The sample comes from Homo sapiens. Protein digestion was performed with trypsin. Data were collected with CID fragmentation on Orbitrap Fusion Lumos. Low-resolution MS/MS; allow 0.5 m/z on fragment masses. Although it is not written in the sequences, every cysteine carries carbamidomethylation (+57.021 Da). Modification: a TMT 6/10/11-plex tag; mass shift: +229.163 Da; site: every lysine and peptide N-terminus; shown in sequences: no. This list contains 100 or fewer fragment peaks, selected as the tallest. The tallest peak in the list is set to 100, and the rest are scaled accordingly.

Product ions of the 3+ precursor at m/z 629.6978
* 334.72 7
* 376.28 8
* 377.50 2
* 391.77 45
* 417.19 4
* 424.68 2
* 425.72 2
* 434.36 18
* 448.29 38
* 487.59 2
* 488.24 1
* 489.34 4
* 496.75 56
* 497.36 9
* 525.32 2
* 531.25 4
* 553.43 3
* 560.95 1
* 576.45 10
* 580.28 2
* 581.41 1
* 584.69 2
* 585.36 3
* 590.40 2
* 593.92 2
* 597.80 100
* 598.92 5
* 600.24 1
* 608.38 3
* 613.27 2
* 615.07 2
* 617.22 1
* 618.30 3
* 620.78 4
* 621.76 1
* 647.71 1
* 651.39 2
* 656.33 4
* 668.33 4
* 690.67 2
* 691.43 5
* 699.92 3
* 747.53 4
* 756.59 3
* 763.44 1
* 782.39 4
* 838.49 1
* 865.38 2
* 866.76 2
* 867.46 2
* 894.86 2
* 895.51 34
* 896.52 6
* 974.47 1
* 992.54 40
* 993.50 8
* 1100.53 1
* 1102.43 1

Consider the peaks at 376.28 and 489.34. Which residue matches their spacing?
Subtraction gives 113.06, which matches the residue mass of leucine or isoleucine (L/I) (113.08).

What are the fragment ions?
334.72 = b4++, 376.28 = y1, 391.77 = b5++, 448.29 = y6++ or b6++, 489.34 = y2, 496.75 = y7++ or b7++, 531.25 = b3, 553.43 = y8++, 576.45 = y3, 656.33 = b10++, 668.33 = b4, 691.43 = y4, 699.92 = b11++, 747.53 = b12-H2O++, 756.59 = b12++, 782.39 = b5, 895.51 = y6 or b6, 992.54 = y7 or b7

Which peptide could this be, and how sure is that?
* TTVHNIPGFDSIK	0.99

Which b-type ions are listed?
b3, b4, b5, b10, b11 and b12.